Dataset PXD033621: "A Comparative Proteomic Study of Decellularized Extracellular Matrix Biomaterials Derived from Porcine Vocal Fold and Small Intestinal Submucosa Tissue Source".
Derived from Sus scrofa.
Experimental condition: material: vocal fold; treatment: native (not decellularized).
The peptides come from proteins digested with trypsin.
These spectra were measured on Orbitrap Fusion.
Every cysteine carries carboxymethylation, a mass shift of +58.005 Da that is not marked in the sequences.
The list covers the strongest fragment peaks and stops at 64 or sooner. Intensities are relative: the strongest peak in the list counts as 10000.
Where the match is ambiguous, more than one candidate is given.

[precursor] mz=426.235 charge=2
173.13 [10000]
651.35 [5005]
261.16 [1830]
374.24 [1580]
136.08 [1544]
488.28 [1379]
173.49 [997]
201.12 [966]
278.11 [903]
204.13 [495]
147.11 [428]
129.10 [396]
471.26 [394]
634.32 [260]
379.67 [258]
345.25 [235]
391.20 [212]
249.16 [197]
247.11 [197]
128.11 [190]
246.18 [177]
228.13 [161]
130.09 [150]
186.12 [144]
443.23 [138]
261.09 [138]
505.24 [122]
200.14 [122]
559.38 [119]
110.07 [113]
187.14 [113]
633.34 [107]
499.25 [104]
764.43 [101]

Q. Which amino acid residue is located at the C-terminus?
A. K, lysine.

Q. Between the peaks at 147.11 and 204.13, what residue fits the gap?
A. Spacing 57.02 -> glycine (G), residue mass 57.02.

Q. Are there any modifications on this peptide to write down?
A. No.

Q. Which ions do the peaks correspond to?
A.
  129.10 y(1)-H2O
  130.09 y(1)-NH3
  136.08 Y immonium
  147.11 y(1)
  173.13 a(2)
  186.12 y(2)-H2O
  200.14 internal NL-CO
  201.12 b(2)
  204.13 y(2)
  228.13 internal NL
  261.16 y(3)
  278.11 internal YN
  374.24 y(4)
  391.20 internal LYN
  471.26 y(5)-NH3
  488.28 y(5)
  634.32 y(6)-NH3
  651.35 y(6)
  764.43 y(7)

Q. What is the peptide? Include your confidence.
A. SLYNLGGK
Posterior probability: 99%